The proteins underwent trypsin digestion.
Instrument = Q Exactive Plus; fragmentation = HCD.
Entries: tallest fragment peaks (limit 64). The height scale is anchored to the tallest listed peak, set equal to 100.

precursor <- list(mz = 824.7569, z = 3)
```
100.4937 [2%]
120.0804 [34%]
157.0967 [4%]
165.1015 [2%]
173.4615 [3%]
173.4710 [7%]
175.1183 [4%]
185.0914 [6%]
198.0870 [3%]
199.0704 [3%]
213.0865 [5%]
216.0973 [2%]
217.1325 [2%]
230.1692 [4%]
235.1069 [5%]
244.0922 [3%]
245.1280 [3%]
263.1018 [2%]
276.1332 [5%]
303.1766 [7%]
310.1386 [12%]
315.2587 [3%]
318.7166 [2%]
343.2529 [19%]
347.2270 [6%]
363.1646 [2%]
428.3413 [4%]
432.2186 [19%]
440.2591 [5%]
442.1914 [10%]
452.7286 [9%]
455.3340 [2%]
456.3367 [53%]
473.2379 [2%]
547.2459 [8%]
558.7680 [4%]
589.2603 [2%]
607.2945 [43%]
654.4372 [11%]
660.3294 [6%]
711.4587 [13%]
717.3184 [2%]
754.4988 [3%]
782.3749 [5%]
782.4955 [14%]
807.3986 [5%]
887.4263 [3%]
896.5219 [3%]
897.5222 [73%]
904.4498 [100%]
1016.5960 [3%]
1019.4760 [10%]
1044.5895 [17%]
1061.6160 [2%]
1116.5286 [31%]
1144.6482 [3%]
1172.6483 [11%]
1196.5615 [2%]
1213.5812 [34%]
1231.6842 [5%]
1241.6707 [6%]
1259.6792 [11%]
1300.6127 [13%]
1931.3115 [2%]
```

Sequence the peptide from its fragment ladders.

The precursor's neutral mass is 2471.249 Da, given m/z 824.7569 and charge 3+.

With water plus a proton (19.018) as the starting point, the y ladder from the C-terminus reads:
y1 175.1183: +156.1005 = R
y? 303.1766: +128.0583 = a mass that would fit Q, or A + G
y? 432.2186: +129.0420 = E
y? 547.2459: +115.0273 = D
y? 660.3294: +113.0835 = L/I
y? 807.3986: +147.0692 = F
y? 904.4498: +97.0512 = P
y? 1019.4760: +115.0262 = D
y? 1116.5286: +97.0526 = P
y? 1213.5812: +97.0526 = P
y? 1300.6127: +87.0315 = S
Remainder from the last y ion to MH+: 1171.64 = a stretch of undetermined residues

b-ion ladder, read starting at the N-terminus, from a single proton (1.007):
b1 343.2529: +342.2456 = L/I with the terminal +229.16
b2 456.3367: +113.0838 = L/I
b4 654.4372: +198.1005 = a mass that would fit P + T
b5 711.4587: +57.0215 = G
b6 782.4955: +71.0368 = A
b7 897.5222: +115.0267 = D
b8 1044.5895: +147.0673 = F
b9 1172.6483: +128.0588 = Q
b10 1259.6792: +87.0309 = S

These singly charged ions give only part of the sequence: (+229.16)-LL{198.1005}GADFQSPPDPFLDE{128.0583}R. Mass does not tell L from I, so L stands for either.

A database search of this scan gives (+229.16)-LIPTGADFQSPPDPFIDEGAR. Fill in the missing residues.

198.1005: PT, 198.100 by calculation
128.0583: GA, 128.059 by calculation
Peptide mass: 2471.254 Da (calculated).

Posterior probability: 99%
Peak identities: y8 = 904.45 | b7 = 897.52 | b2 = 456.34 | y11++ = 607.29 | y11 = 1213.58 | immonium F = 120.08 | y10 = 1116.53 | y4 = 432.22 | b1 = 343.25 | b8 = 1044.59 | b6 = 782.50 | y12 = 1300.61 | b5 = 711.46 | internal PPD = 310.14 | b10 = 1259.68 | b4 = 654.44 | b9 = 1172.65 | y9 = 1019.48 | internal PTGAD = 442.19 | y8++ = 452.73 | y5 = 547.25 | y3 = 303.18 | b10-H2O = 1241.67 | y6 = 660.33 | internal SP = 185.09 | internal DF-CO = 235.11 | y7 = 807.40 | internal PD = 213.09 | a10 = 1231.68 | internal FQ = 276.13 | internal SP-CO = 157.10 | a2 = 428.34 | y10++ = 558.77 | whole tag = 230.17 | y1 = 175.12 | a9 = 1144.65 | a8 = 1016.60 | internal GAD = 244.09 | internal PF = 245.13 | a1 = 315.26 | a6 = 754.50 | internal QS-H2O = 198.09 | y8-NH3 = 887.43 | internal QS = 216.10 | internal DPFI = 473.24 | internal PF-CO = 217.13 | internal DF = 263.10 | y11-NH3 = 1196.56 | internal PTGADF = 589.26 | internal FQS = 363.16